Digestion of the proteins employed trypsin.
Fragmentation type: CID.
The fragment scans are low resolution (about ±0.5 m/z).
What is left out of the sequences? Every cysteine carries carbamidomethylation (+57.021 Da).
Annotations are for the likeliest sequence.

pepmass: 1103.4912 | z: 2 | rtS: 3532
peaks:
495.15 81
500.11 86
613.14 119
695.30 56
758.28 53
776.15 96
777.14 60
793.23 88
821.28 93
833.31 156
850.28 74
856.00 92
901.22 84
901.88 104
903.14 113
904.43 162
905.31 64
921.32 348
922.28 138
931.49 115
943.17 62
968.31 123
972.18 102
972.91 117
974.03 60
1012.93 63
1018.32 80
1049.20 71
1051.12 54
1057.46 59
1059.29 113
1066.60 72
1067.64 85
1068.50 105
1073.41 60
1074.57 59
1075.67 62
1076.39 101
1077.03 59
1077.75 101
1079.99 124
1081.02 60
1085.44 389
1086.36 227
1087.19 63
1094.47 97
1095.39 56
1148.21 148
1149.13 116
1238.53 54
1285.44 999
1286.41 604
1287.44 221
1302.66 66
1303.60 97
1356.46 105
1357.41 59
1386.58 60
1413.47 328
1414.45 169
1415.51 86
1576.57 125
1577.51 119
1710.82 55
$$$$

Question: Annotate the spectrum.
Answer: b4-NH3 (500.11) | b5-NH3 (613.14) | b6-NH3 (776.15) | b6-NH3 M+1 (777.14) | b6 (793.23) | y7 (821.28) | b7-NH3 (833.31) | b7 (850.28) | b8-NH3 (904.43) | b8-NH3 M+1 (905.31) | b8 (921.32) | b8 M+1 (922.28) | y8 (968.31) | b9 (1018.32) | b10-H2O (1057.46) | precursor-H2O++ (1094.47) | b11 (1238.53) | y11 (1285.44) | y11 M+1 (1286.41) | y12 (1356.46) | y12 M+1 (1357.41) | y13 (1413.47) | y13 M+1 (1414.45) | y14 (1576.57) | y14 M+1 (1577.51)

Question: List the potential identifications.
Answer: {"QMQELYGAPGYFSEAETER": "almost certain, 99%"}